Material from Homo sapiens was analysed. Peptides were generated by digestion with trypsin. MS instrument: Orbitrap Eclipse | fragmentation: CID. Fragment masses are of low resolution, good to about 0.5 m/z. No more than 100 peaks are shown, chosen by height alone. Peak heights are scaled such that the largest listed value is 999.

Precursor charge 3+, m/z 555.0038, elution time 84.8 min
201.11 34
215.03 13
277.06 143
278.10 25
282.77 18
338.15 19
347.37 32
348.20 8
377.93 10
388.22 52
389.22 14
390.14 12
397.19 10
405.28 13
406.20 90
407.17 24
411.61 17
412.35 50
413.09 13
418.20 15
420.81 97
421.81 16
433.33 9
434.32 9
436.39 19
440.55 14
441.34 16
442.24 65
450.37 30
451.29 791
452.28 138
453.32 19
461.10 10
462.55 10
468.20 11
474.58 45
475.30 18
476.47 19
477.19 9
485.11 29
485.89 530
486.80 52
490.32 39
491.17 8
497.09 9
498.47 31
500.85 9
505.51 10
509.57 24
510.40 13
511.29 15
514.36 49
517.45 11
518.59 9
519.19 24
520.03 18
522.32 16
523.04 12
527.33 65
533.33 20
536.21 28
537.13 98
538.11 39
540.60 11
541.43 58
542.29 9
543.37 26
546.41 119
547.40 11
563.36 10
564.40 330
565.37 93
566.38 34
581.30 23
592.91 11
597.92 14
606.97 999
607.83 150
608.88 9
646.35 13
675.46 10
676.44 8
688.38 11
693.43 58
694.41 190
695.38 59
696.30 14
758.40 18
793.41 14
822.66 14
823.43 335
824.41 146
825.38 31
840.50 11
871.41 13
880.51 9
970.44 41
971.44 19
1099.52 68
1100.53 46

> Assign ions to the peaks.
{"347.37": "y3^2", "420.81": "y4^2", "451.29": "y1", "452.28": "y1 isotope", "485.89": "b5^2", "546.41": "y2-18", "547.40": "y2-18 isotope", "564.40": "y2", "565.37": "y2 isotope", "581.30": "b2", "606.97": "b7^2", "693.43": "y3", "694.41": "b3", "695.38": "b3 isotope", "823.43": "b4", "824.41": "b4 isotope", "970.44": "b5", "971.44": "b5 isotope", "1099.52": "b6", "1100.53": "b6 isotope"}

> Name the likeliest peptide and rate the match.
  (+304.21)-YLIEFELK(+304.21), 0.99

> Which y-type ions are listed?
y1, y2, y3 and y4.

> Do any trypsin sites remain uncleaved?
The peptide contains none.